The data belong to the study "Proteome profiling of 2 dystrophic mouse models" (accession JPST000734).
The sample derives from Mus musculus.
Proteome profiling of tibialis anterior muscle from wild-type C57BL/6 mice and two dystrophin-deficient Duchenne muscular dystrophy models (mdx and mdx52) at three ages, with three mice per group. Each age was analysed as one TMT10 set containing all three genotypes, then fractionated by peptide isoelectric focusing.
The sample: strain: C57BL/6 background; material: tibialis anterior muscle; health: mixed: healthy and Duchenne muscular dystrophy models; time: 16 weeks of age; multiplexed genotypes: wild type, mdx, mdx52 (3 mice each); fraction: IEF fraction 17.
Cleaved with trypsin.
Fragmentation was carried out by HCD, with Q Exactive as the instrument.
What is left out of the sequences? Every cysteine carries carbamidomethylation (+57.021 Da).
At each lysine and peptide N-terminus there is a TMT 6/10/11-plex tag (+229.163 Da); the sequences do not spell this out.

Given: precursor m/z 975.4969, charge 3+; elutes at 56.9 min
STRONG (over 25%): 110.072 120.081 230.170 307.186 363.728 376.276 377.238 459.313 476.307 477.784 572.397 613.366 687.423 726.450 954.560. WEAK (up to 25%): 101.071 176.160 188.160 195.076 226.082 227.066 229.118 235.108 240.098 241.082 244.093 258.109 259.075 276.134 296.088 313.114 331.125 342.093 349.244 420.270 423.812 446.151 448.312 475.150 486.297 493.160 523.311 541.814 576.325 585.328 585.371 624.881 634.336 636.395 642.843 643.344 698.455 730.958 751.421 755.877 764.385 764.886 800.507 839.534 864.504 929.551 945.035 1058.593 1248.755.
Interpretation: FVHLLDQSDQDFQEELDLM[Oxidation]K (99%)
PTMs: oxidation on M19 | Elemental formula: C124[13C]8H204N28[15N]2O42S | Monoisotopic mass: 2923.4679 Da | Precursor error: +0.3 ppm | Explained intensity: 88% | Bond coverage: 15 of 19 | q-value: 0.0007 | Species: Mus musculus | Order taken from the database: Q10-D11, F12-E15
Assignments: 101.07 is immonium Q | 110.07 is immonium H | 120.08 is immonium F | 229.12 is internal-LD | 230.17 is tag ion | 240.10 is internal-QE-H2O | 244.09 is internal-DQ | 258.11 is internal-QE | 276.13 is internal-FQ | 307.19 is b3++ | 313.11 is internal-DQS-H2O | 331.13 is internal-DQS | 349.24 is a1 | 363.73 is b4++ | 376.28 is y1 | 377.24 is b1 | 420.27 is b5++ | 446.15 is internal-DQSD | 448.31 is a2 | 459.31 is y2-CH4SO | 476.31 is b2 | 477.78 is b6++ | 523.31 is y2 | 541.81 is b7++ | 572.40 is y3-CH4SO | 576.33 is b8-H2O++ | 585.33 is b8++ | 585.37 is a3 | 613.37 is b3 | 634.34 is b9-NH3++ | 636.40 is y3 | 642.84 is b9++ | 643.34 is b9++ iso1 | 687.42 is y4-CH4SO | 698.46 is a4 | 726.45 is b4 | 751.42 is y4 | 755.88 is b11-NH3++ | 764.39 is b11++ | 764.89 is b11++ iso1 | 800.51 is y5-CH4SO | 839.53 is b5 | 864.50 is y5 | 929.55 is y6-CH4SO | 954.56 is b6 | 1058.59 is y7-CH4SO